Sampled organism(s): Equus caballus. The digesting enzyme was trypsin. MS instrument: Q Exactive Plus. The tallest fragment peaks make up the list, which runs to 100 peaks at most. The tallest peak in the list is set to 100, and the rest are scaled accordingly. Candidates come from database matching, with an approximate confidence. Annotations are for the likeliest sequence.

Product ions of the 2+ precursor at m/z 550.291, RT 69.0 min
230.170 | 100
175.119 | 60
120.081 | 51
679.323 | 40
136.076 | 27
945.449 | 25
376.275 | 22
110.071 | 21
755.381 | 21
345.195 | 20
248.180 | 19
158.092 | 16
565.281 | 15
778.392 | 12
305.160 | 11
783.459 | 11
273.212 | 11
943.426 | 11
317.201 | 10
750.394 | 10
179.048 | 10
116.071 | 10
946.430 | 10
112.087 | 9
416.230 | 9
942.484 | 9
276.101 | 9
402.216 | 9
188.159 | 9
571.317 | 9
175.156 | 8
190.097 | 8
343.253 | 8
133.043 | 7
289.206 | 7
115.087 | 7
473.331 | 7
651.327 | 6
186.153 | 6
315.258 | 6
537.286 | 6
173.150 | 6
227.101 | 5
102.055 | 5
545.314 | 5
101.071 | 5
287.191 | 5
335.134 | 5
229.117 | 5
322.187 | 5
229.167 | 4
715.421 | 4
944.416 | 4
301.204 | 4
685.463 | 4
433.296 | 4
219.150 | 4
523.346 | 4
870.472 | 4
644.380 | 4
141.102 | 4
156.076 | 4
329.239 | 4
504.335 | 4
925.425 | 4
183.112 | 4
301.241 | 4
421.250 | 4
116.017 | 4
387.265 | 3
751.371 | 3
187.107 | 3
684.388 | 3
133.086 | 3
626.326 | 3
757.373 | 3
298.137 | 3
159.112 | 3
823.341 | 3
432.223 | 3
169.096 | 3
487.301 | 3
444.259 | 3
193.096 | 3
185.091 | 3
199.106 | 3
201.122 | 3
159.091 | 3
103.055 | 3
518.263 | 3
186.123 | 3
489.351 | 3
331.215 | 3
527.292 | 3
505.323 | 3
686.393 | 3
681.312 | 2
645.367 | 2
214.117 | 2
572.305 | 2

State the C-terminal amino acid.
Residue: arginine (R).

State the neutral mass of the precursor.
1098.567 Da. Working: subtract the proton mass 1.00728 from the m/z, then multiply by 2.

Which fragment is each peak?
175.12 y1, 322.19 y2, 755.38 y6, 345.20 b1, 402.22 b2, 565.28 b3, 679.32 b4, 778.39 b5, 158.09 y1-17, 305.16 y2-17, 317.20 a1, 537.29 a3, 651.33 a4, 750.39 a5, 335.13 internal GYN, 112.09 immonium R-17, 120.08 immonium F, 136.08 immonium Y, 230.17 whole tag

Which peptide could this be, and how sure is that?
(tmt)-DGYNVFR
Chance of being right: 98%
Competing matches: none close